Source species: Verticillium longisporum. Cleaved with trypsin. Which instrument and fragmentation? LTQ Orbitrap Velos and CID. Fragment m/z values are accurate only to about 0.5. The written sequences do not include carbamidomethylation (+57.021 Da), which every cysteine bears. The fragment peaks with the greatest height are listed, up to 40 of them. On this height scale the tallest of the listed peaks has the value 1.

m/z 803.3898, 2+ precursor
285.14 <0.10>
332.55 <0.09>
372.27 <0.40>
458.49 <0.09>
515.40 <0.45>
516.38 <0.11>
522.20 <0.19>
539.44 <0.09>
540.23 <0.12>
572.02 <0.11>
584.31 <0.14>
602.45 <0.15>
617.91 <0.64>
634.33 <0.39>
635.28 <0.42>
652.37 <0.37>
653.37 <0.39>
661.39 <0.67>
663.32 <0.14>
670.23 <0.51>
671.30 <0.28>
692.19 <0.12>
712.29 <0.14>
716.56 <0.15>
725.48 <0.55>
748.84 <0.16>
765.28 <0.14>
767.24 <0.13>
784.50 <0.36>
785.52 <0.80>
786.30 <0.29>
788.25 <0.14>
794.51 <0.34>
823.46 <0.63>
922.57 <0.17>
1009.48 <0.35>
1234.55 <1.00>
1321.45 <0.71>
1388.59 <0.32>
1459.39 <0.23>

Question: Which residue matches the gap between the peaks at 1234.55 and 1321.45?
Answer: Spacing 86.90 -> serine (S), residue mass 87.03.

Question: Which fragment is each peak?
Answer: [(663.32, "y6"), (823.46, "y7 +C"), (922.57, "y8 +V"), (1009.48, "y9 +S"), (1234.55, "y11 +PQ"), (617.91, "y11++"), (1321.45, "y12 +S"), (661.39, "y12++"), (725.48, "y13++ +Q"), (285.14, "b3 +GVQ"), (372.27, "b4 +S"), (1388.59, "b13"), (716.56, "y13-H2O++"), (765.28, "b8-H2O"), (794.51, "p-H2O++")]

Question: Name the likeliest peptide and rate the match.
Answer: {"GVQSPQSVCCTALAK": "99%"}

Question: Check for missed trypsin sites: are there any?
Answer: None.